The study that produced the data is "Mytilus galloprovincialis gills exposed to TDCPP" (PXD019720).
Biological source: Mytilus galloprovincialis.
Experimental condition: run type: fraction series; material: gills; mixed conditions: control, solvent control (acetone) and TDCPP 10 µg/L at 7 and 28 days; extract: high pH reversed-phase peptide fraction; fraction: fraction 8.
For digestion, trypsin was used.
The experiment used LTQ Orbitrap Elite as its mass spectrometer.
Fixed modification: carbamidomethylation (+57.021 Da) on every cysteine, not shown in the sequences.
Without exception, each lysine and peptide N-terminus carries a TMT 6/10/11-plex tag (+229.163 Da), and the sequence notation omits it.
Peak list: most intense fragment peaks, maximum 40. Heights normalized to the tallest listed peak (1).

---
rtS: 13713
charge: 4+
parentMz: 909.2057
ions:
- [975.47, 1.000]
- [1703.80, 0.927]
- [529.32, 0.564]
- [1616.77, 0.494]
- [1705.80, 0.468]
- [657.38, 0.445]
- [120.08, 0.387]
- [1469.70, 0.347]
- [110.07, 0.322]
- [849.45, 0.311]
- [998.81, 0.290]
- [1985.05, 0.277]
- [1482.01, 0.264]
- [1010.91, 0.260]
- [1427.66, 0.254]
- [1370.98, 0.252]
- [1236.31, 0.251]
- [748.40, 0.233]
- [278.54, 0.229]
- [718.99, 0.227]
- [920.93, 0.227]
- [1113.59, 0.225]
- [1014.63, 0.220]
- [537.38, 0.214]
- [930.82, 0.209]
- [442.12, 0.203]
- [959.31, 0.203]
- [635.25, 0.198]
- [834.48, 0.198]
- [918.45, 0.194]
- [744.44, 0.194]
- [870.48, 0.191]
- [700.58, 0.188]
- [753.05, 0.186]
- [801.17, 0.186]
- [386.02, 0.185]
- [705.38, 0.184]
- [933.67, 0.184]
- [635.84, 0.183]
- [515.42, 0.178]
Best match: LADQCTGLQGFLIFHSFGGGTGSGFTSLLMER
ID confidence: strong
Elemental formula: C159[13C]4H250N41[15N]O48S2 | Backbone bonds with an ion: 10 of 31 | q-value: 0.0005 | Observed mass: 3632.794 Da | Order not fixed by the main ion series: L1-D3, C5-T6, L8-F14, G18-F25, S27-R32
Ions assigned: 110.07: imm(H), 120.08: imm(F), 529.32: b3, 657.38: b4, 748.40: y6, 849.45: y7, 918.45: b6, 920.93: y18²⁺, 975.47: b7, 1469.70: y15, 1616.77: y16, 1703.80: y17